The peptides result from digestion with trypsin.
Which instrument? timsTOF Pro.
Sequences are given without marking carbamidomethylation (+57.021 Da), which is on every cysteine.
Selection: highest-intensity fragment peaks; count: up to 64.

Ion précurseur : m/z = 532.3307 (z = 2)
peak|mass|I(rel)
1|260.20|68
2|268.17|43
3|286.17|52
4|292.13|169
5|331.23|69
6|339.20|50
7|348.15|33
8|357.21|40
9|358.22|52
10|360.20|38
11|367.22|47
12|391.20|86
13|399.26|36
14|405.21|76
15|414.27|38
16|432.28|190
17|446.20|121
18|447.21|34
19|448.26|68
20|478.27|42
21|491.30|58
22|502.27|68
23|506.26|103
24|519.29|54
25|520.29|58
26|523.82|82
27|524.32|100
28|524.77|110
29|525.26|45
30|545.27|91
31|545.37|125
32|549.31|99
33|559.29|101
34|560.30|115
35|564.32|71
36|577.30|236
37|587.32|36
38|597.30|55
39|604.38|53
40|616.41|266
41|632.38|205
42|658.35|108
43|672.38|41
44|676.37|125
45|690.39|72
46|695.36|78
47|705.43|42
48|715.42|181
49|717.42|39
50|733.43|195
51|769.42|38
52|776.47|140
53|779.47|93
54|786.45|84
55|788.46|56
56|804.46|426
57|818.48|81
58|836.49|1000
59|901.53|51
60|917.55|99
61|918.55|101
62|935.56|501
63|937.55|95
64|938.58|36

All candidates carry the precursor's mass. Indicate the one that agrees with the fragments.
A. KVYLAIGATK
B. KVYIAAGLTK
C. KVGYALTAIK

C, KVGYALTAIK.

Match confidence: secure, 99%
Matched peaks:
y2: 260.20
b3-NH3: 268.17
internal ALT: 286.17
internal GYA: 292.13
y3: 331.23
internal ALTA: 357.21
b7^2: 367.22
internal VGYA: 391.20
internal LTAI: 399.26
internal GYAL: 405.21
y4-H2O: 414.27
y4: 432.28
b4: 448.26
a5: 491.30
b5-NH3: 502.27
b5: 519.29
parent-NH3^2: 523.82
parent-NH3^2 13C: 524.32
y5: 545.37
a6: 604.38
y6: 616.41
b6: 632.38
a7: 705.43
b7-H2O: 715.42
b7: 733.43
a8: 776.47
y7: 779.47
b8-H2O: 786.45
b8: 804.46
y8-H2O: 818.48
y8: 836.49
b9: 917.55
b9 13C: 918.55
y9: 935.56